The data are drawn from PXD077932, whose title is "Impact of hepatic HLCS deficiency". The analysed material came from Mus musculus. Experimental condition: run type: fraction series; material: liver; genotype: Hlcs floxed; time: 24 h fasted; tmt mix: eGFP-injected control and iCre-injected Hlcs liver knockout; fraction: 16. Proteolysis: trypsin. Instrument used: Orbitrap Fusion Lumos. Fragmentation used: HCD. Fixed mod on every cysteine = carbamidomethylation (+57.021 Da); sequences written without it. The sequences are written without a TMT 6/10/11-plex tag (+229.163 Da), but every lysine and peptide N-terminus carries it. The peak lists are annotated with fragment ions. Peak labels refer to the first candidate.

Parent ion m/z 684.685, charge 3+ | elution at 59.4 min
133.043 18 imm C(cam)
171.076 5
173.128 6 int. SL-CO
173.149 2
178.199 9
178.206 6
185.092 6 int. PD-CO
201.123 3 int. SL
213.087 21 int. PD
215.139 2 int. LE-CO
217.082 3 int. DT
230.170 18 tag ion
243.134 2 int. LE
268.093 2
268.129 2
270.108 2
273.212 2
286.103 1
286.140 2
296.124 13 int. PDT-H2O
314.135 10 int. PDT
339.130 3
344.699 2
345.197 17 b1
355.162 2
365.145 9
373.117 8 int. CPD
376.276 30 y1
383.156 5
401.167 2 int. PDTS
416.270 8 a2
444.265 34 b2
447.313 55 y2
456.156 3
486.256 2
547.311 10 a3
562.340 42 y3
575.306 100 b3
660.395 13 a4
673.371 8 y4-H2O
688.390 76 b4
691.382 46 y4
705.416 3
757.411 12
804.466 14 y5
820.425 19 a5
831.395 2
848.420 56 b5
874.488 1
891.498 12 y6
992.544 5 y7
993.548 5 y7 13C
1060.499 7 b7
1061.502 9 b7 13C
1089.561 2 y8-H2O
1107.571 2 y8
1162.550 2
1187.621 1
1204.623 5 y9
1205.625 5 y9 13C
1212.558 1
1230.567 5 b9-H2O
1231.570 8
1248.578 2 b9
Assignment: DVMICPDTSLEDAK - confident, 99%
Molecular formula: C81[13C]8H148N18[15N]2O30S2 | Bond coverage: 13 of 13 | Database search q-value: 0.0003 | Protein: Parkinson disease protein 7 homolog (Park7, Q99LX0) | Organism: Mus musculus | Measured neutral mass: 2051.033 Da